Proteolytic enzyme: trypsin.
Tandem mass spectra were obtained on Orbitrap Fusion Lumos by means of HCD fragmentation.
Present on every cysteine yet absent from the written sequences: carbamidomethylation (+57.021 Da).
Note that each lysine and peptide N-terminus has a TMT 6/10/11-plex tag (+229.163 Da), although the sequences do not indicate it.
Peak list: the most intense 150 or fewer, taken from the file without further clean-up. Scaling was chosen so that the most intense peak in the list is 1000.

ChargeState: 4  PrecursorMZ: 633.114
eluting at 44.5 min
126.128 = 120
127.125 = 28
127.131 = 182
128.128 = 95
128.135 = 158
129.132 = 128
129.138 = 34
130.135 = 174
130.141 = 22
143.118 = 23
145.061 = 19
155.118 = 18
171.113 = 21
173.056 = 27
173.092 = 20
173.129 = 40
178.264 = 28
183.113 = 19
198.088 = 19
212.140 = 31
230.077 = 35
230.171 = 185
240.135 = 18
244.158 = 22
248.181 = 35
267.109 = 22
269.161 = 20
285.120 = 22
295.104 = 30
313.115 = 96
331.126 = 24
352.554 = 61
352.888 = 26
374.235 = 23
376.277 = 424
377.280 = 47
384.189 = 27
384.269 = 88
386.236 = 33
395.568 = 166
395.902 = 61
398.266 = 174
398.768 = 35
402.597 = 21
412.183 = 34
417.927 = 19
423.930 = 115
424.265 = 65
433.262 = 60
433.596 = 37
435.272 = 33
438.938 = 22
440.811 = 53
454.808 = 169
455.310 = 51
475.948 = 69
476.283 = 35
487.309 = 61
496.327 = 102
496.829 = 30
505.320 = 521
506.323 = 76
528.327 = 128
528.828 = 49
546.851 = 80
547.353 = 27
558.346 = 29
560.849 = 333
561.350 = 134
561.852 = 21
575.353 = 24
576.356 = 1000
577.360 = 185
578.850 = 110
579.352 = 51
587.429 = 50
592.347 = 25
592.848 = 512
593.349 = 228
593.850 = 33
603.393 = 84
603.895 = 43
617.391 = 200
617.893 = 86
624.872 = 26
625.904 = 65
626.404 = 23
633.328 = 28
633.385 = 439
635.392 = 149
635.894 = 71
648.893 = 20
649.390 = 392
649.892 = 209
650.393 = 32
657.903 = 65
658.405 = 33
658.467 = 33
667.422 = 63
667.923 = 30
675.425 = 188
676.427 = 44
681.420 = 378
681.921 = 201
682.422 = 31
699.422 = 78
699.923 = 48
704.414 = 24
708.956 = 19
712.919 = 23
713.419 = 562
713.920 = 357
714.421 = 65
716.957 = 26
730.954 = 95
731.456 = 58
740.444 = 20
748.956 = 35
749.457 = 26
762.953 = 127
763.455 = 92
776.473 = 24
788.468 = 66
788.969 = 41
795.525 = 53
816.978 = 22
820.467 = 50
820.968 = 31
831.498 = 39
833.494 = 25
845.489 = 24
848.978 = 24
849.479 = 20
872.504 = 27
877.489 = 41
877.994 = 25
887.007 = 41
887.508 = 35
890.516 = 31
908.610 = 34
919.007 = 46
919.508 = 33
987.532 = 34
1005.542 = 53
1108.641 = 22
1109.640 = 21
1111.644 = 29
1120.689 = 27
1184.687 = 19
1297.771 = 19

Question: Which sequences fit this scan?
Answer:
* KAHLM(ox)EIQVN(deam)GGTVAEK, 0.99

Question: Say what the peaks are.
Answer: 126.13 reporter ion, 127.13 reporter ion, 127.13 reporter ion, 128.13 reporter ion, 128.14 reporter ion, 129.13 reporter ion, 129.14 reporter ion, 130.14 reporter ion, 130.14 reporter ion, 143.12 internal VA-CO, 145.06 internal N(deam)G-CO, 171.11 internal VA, 173.06 internal N(deam)G, 230.08 internal N(deam)GG, 230.17 cleaved tag, 244.16 y2-H2O++, 331.13 internal N(deam)GGT, 352.55 b5+++, 352.89 b5+++ iso1, 376.28 y1, 377.28 y1 iso1, 395.57 b6+++, 395.90 b6+++ iso1, 398.27 b3++, 398.77 b3++ iso1, 433.26 b7+++, 433.60 b7+++ iso1, 454.81 b4++, 455.31 b4++ iso1, 475.95 b8+++, 476.28 b8+++ iso1, 487.31 y2-H2O, 505.32 y2, 506.32 y2 iso1, 528.33 b5++, 528.83 b5++ iso1, 558.35 y3-H2O, 576.36 y3, 577.36 y3 iso1, 587.43 b1, 592.85 b6++, 593.35 b6++ iso1, 593.85 b6++ iso2, 649.39 b7++, 649.89 b7++ iso1, 650.39 b7++ iso2, 658.47 b2, 675.43 y4, 676.43 y4 iso1, 704.41 b8-H2O++, 713.42 b8++, 713.92 b8++ iso1, 714.42 b8++ iso2, 762.95 b9++, 763.46 b9++ iso1, 776.47 y5, 795.53 b3, 820.47 b10++, 820.97 b10++ iso1, 833.49 y6, 848.98 b11++, 849.48 b11++ iso1, 872.50 y7-H2O, 877.49 b12++, 877.99 b12++ iso1, 890.52 y7, 908.61 b4, 919.01 b13-H2O++, 919.51 b13-H2O++ iso1, 987.53 y8-H2O, 1005.54 y8, 1120.69 b6-CH4SO, 1184.69 b6, 1297.77 b7

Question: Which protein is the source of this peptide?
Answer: Large ribosomal subunit protein uL3 (Rpl3, A0A8C2MUL9), residues 178 to 194.

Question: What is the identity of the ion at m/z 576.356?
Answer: That peak, m/z 576.356, is y3: the last 3 residues (AEK), charge 1+.

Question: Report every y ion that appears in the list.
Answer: y1, y2, y3, y4, y5, y6, y7 and y8.